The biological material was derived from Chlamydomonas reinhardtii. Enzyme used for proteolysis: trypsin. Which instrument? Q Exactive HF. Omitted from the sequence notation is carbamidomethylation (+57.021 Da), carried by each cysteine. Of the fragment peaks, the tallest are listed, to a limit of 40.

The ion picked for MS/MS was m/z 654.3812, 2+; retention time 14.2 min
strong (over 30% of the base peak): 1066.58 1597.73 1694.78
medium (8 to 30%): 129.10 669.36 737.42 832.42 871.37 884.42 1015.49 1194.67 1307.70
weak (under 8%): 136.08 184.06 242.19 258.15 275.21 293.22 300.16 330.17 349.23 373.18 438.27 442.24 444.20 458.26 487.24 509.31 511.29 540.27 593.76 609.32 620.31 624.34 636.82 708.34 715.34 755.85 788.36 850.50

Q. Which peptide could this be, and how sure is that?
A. LKSEILDAYKK
ID confidence: 99%

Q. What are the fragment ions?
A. y1-H2O at 129.10, Y immonium at 136.08, b2 at 242.19, y2 at 275.21, internal LDA at 300.16, internal SEI at 330.17, y3 at 438.27, b4 at 458.26, y4 at 509.31, y5 at 624.34, y6 at 737.42, y7 at 850.50, y9 at 1066.58, y10 at 1194.67

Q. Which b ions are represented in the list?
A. b2 and b4.

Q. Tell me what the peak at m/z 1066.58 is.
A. The peak at m/z 1066.58 is y9: the last 9 residues (SEILDAYKK), charge 1+.